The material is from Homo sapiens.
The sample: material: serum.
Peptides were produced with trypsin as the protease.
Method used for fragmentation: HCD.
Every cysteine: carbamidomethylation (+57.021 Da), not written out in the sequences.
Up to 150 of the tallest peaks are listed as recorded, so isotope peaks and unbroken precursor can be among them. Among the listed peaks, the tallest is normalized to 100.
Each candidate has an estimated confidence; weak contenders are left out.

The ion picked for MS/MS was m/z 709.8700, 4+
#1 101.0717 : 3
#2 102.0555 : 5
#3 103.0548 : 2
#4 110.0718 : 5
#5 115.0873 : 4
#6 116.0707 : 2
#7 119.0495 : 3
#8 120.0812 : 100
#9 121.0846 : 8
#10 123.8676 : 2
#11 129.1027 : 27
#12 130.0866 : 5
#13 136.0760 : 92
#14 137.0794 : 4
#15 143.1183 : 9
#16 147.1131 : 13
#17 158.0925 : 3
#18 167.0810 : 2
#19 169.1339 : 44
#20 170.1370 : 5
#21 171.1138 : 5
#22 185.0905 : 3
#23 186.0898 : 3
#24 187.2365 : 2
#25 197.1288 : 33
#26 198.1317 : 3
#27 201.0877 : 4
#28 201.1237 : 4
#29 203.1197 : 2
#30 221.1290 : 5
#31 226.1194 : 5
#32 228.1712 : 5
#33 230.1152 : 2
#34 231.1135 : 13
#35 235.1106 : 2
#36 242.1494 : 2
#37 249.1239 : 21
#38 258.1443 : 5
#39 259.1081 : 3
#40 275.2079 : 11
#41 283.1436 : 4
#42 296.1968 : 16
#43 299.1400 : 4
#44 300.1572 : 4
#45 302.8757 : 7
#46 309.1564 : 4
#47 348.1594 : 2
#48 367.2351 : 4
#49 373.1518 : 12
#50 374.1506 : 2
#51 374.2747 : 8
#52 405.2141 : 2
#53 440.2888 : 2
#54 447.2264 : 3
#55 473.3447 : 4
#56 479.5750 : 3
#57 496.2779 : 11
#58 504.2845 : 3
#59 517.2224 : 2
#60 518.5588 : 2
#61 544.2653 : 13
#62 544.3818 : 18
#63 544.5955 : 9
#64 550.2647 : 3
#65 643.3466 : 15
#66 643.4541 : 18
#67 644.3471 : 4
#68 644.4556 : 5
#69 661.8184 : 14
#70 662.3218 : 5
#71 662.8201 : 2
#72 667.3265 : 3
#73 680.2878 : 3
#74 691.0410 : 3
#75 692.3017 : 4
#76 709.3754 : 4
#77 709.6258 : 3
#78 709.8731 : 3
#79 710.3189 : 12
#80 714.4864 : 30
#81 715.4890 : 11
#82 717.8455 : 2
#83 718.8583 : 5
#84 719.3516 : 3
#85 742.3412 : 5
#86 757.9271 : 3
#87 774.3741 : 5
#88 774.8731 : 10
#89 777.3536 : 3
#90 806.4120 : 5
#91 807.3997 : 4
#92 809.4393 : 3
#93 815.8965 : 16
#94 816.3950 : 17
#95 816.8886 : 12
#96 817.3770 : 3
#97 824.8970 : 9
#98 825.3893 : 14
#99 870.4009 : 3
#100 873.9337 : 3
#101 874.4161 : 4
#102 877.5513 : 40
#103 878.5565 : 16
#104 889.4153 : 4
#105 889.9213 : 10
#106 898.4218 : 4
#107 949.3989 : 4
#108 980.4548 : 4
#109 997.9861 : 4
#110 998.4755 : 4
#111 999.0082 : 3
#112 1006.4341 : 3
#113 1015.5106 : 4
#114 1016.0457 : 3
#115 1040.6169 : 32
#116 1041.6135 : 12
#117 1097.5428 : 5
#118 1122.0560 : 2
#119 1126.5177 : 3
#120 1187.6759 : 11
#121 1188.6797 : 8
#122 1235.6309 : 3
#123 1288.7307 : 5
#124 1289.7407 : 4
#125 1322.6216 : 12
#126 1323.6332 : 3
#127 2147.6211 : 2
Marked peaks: 147.1131 (y1 +K); 275.2079 (y2 +K); 374.2747 (y3 +V); 473.3447 (y4 +V); 544.3818 (y5 +A); 643.4541 (y6 +V); 714.4864 (y7 +A); 877.5513 (y8 +Y); 1040.6169 (y9 +Y); 1187.6759 (y10 +F); 1288.7307 (y11 +T); 197.1288 (b2 +PV); 296.1968 (b3 +V); 367.2351 (b4 +A); 496.2779 (b5 +E); 643.3466 (b6 +F); 806.4120 (b7 +Y); 1322.6216 (b12); 661.8184 (b12++); 774.8731 (b14++ +PQ[Deamidated]); 825.3893 (b15++ +T); 980.4548 (b17++ +FY); 129.1027 (y1-H2O); 130.0866 (y1-NH3); 889.9213 (b16-H2O++); 169.1339 (a2); 143.1183 (int(VA-CO)); 171.1138 (int(VA)); 201.0877 (int(AE)); 221.1290 (int(TF-CO)); 228.1712 (int(VK)); 231.1135 (int(TF-H2O)); 242.1494 (int(AVA)); 249.1239 (int(TF)); 258.1443 (int(KE)); 300.1572 (int(VAE)); 405.2141 (int(YAVA)); 447.2264 (int(VAEF)); 102.0555 (imm E); 120.0812 (imm F); 136.0760 (imm Y); 121.0846 (imm F M+1); 137.0794 (imm Y M+1); 170.1370 (a2 M+1); 198.1317 (b2 M+1); 644.3471 (b6 M+1); 644.4556 (y6 M+1); 662.3218 (b12++ M+1); 662.8201 (b12++ M+2); 715.4890 (y7 M+1); 878.5565 (y8 M+1); 1041.6135 (y9 M+1); 1188.6797 (y10 M+1); 1289.7407 (y11 M+1); 1323.6332 (b12 M+1)
Putative peptide: PVVAEFYGSKEDPQ[Deamidated]TFYYAVAVVKK (tentative); else PVVAEFYGSKEDPQTFYYAVAVVKK via the M+1 peak (tentative)
A deamidated peptide is hard to tell from a heavier isotope of the unmodified one.